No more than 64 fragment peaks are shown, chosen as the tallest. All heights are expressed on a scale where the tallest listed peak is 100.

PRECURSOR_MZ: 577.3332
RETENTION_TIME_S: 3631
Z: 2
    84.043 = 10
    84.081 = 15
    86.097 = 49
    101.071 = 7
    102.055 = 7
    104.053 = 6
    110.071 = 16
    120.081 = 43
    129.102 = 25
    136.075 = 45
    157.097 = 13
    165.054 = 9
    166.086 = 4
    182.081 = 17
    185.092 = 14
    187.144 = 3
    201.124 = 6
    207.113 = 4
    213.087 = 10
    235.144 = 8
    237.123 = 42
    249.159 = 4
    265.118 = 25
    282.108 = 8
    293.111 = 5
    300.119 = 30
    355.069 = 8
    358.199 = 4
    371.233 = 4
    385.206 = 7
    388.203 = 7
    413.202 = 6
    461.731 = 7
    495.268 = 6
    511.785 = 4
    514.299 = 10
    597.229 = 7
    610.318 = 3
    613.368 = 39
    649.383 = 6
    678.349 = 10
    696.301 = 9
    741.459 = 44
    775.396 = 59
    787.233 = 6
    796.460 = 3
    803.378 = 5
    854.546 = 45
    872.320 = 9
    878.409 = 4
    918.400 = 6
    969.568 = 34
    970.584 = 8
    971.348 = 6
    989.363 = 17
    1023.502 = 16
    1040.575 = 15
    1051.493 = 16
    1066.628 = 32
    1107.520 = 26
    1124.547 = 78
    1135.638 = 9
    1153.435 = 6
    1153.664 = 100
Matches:
- SPDLKVRPEL (confidence 0.99)
Mods: none
Formula: C51H88N14O16
Monoisotopic mass: 1152.6503 Da
Error: +1.4 ppm
Bonds covered: 8 of 9
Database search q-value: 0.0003
Species: Homo sapiens
Residues whose order the peaks leave open: P8-E9
Fragment assignments:
mz,ion
1153.66,prec
86.10,L/I immonium
854.55,y7
741.46,y6
613.37,y5
969.57,y8
1066.63,y9
300.12,b3
84.08,K-NH3 immonium
185.09,b2
157.10,a2
514.30,y4
282.11,b3-H2O
385.21,a4
102.06,E immonium
413.20,b4
371.23,y6(2+)
358.20,y3
511.79,b9(2+)
796.46,b7

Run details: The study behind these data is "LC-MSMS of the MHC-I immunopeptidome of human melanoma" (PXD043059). Taxon: Homo sapiens. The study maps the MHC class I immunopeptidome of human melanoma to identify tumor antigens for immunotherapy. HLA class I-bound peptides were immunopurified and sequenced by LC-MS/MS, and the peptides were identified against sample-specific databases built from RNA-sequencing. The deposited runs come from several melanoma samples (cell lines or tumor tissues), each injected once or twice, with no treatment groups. Protease: none. The data come from orbitrap.